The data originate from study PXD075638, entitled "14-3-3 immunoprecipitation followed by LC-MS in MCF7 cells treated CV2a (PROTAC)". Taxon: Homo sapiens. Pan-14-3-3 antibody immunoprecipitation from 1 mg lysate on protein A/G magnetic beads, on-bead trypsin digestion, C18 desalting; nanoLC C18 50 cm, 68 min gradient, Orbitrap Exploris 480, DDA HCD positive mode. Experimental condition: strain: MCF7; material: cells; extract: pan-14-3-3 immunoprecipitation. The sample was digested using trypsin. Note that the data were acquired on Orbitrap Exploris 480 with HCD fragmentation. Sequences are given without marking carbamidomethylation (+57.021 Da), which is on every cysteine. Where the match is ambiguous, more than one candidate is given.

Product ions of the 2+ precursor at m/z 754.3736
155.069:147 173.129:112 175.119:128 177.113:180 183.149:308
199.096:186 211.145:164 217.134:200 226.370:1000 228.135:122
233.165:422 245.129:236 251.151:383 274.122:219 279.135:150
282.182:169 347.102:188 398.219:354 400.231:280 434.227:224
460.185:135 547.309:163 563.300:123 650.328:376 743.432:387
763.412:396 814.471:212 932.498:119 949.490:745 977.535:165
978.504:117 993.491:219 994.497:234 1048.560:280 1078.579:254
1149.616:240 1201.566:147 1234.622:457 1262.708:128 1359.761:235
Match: LCGEVWLSYPAGR
Reliability: secure, 99%
Lower-ranked matches: -
PTMs: only the fixed ones
Chemical formula: C68H102N18O19S
Precursor error: +2.5 ppm
Share of listed intensity explained: 32%
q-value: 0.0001
Labelled peaks:
y8 949.490
y11 1234.622
y7 763.412
y6 650.328
y4 400.231
y9 1048.560
b2 274.122
int CGE 347.102
b4 460.185
y1 175.119
y5 563.300